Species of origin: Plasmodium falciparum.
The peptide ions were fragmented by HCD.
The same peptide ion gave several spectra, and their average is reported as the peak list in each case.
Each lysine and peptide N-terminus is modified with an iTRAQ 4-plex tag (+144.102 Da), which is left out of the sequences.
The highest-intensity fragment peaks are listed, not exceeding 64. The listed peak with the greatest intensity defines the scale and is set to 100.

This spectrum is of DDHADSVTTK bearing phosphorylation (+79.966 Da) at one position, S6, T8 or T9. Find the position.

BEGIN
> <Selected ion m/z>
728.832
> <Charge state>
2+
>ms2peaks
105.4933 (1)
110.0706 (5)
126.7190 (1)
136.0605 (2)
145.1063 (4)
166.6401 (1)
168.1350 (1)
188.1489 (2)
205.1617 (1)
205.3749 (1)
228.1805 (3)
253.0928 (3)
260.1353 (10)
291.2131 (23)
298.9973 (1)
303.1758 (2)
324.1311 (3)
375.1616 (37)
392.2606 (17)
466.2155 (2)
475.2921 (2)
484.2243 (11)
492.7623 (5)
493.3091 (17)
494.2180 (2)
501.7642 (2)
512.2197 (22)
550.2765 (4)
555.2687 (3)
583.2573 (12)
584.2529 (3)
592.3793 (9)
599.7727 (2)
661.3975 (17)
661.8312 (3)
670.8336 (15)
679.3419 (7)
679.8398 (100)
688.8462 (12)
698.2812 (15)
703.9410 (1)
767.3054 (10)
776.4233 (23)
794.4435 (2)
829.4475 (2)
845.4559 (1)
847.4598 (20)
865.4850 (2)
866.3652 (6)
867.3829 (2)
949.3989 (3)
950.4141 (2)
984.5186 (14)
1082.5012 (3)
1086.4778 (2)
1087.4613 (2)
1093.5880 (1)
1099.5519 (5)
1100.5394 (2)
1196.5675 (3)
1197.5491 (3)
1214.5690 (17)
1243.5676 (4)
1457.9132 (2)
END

Putting the modification on S6 matches y3 at 493.3091 and y4 at 592.3793; putting it on T8 does not. Modification at S6 explains y2 at 392.2606, y3 at 493.3091 and y4 at 592.3793; modification at T9 does not. DDHADS(ph)VTTK, modified at S6.

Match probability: 99%
Matched peaks: Imm-H = 110.07, whole tag = 145.11, internal-DH = 253.09, b1 = 260.14, y1 = 291.21, internal-DHA = 324.13, b2 = 375.16, y2 = 392.26, y3-H2O = 475.29, a3 = 484.22, y8-H3PO4^2+ = 492.76, y3 = 493.31, b3 = 512.22, y9-H3PO4^2+ = 550.28, a4 = 555.27, b4 = 583.26, b4 13C = 584.25, y4 = 592.38, y5-H3PO4 = 661.40, parent-H3PO4^2+ = 679.84, b5 = 698.28, b6-H3PO4 = 767.31, y6-H3PO4 = 776.42, y7-H3PO4 = 847.46, b7-H3PO4 = 866.37, b7-H3PO4 13C = 867.38, y8-H3PO4 = 984.52, y8 = 1082.50, y9-H3PO4 = 1099.55, y9-H3PO4 13C = 1100.54